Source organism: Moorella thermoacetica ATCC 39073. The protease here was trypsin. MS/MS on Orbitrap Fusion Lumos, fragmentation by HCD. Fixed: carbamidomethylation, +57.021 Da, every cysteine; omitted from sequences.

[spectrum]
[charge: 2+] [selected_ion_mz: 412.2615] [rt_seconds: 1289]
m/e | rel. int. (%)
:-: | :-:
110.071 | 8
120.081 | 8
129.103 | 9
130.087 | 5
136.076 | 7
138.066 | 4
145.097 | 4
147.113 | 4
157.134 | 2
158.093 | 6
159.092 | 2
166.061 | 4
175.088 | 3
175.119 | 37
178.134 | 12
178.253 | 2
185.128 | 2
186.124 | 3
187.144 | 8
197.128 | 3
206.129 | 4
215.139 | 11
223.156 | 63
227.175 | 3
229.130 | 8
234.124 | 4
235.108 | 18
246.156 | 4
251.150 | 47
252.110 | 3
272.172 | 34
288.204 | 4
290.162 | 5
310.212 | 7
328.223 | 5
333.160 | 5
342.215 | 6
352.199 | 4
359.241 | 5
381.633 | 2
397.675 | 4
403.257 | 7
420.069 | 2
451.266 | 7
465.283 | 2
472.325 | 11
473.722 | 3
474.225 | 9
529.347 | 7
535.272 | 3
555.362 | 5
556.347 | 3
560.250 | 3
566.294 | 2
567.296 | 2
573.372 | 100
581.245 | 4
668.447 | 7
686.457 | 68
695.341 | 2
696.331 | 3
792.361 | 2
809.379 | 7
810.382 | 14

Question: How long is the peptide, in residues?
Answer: 7 amino acid residues.

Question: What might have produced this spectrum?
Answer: HLTLIAR
Confidence in the match: very strong
Could also be: none

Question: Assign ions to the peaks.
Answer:
- 110.071: immonium H
- 157.134: int(IA-CO)
- 158.093: y1-NH3
- 175.119: y1
- 185.128: int(IA)
- 187.144: int(LT-CO)
- 197.128: int(LT-H2O)
- 215.139: int(LT)
- 223.156: a2
- 227.175: int(LI)
- 229.130: y2-NH3
- 246.156: y2
- 251.150: b2
- 310.212: int(LTL-H2O)
- 328.223: int(LTL)
- 342.215: y3-NH3
- 352.199: b3
- 359.241: y3
- 403.257: prec-H2O²⁺
- 465.283: b4
- 472.325: y4
- 555.362: y5-H2O
- 556.347: y5-NH3
- 573.372: y5
- 668.447: y6-H2O
- 686.457: y6
Likely interfering peptide: ATLHNEDYIR [z=3] - y2 288.204, y3 451.266, y4 566.294, y5 695.341, y6 809.379